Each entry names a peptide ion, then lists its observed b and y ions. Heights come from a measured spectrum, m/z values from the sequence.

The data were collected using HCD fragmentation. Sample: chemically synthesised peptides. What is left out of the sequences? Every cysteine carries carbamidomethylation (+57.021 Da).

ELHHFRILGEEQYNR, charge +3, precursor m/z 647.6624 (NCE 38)
175.119 19 y1
243.134 1 b2
289.162 4 y2
380.193 16 b3
410.714 5 b6++
452.225 9 y3
517.252 2 b4
580.284 14 y4
616.830 1 b10++
639.333 12 y10++
664.320 1 b5
681.352 2 b11++
709.326 14 y5
712.868 55 y11++
781.397 100 y12++
838.369 6 y6
849.927 19 y13++
895.390 26 y7
1008.474 16 y8
1121.559 12 y9

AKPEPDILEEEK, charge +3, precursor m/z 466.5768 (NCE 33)
147.113 38 y1
200.139 22 b2
262.147 4 b5++
276.155 49 y2
319.661 7 b6++
324.166 12 y5++
376.203 3 b7++
380.708 2 y6++
405.198 28 y3
426.235 18 b4
486.748 6 y8++
523.287 1 b5
534.241 96 y4
599.796 2 y10++
638.314 81 b6
647.325 100 y5
751.398 30 b7
760.409 18 y6
875.436 8 y7
972.488 14 y8
1101.531 2 y9

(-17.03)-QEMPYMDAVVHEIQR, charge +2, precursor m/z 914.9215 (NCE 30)
175.119 28 y1
303.178 9 y2
416.262 16 y3
469.175 18 b4
476.272 9 y8++
533.786 4 y9++
545.304 17 y4
599.306 19 y10++
632.238 31 b5
680.838 5 y11++
682.363 57 y5
729.364 100 y12++
763.279 7 b6
781.432 49 y6
794.884 11 y13++
878.306 9 b7
880.500 26 y7
949.343 7 b8
951.537 32 y8
1048.411 4 b9
1066.564 49 y9
1197.604 33 y10
1284.539 5 b11
1360.668 14 y11
1413.581 6 b12
1457.721 13 y12

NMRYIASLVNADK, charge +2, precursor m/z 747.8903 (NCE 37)
147.113 58 y1
246.091 8 b2
262.140 71 y2
333.177 50 y3
375.192 2 b6++
402.192 19 b3
418.708 7 b7++
447.220 44 y4
475.250 2 b8++
546.288 14 y5
547.298 3 y10++
565.255 8 b4
617.324 6 b11++
659.372 5 y6
678.339 13 b5
746.404 6 y7
749.376 20 b6
817.441 9 y8
836.408 67 b7
930.525 3 y9
949.492 100 b8
1048.561 44 b9
1093.589 5 y10
1162.604 24 b10
1233.641 9 b11
1348.668 24 b12

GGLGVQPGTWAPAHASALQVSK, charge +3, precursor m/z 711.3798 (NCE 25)
228.134 3 b3
285.156 9 b4
384.224 11 b5
512.283 8 b6
554.809 4 y11++
590.328 4 y12++
683.367 4 y13++
762.402 3 y15++
803.462 2 y8
810.928 100 y16++
874.958 18 y17++
924.492 2 y18++
953.003 10 y19++
953.484 5 b10
1108.611 8 y11
1179.648 2 y12

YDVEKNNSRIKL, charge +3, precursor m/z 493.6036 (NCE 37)
132.102 15 y1
260.197 20 y2
279.098 63 b2
365.732 1 y6++
373.281 4 y3
378.166 6 b3
422.754 5 y7++
486.801 56 y8++
529.382 8 y4
551.322 43 y9++
553.765 6 b9++
600.857 37 y10++
610.307 3 b10++
616.414 25 y5
658.370 62 y11++
674.354 5 b11++
730.457 39 y6
844.500 100 y7
972.595 37 y8
1101.637 19 y9

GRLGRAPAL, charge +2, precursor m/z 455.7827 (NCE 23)
132.102 29 y1
214.130 43 b2
270.672 19 b5++
300.192 48 y3
306.190 62 b6++
349.221 10 y7++
371.229 29 y4
390.235 33 b8++
540.336 14 b5
584.352 38 y6
697.436 100 y7

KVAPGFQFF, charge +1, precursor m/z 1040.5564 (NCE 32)
166.086 7 y1
299.208 4 b3
313.155 3 y2
441.213 5 y3
453.282 2 b5
600.350 9 b6
728.409 10 b7
742.356 100 y6
813.393 28 y7
875.477 8 b8

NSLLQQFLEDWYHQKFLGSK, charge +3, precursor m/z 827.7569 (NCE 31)
147.113 12 y1
202.082 45 b2
234.145 3 y2
291.166 19 y3
315.166 100 b3
404.250 22 y4
428.250 16 b4
472.769 4 y8++
551.319 11 y5
556.309 3 b5
647.341 14 y10++
704.854 12 y11++
769.375 15 y12++
807.472 10 y7
825.917 30 y13++
899.452 37 y14++
944.531 23 y8
963.481 34 y15++
1027.510 29 y16++
1084.052 44 y17++
1107.595 14 y9
1140.594 15 y18++
1293.674 10 y10
1408.701 7 y11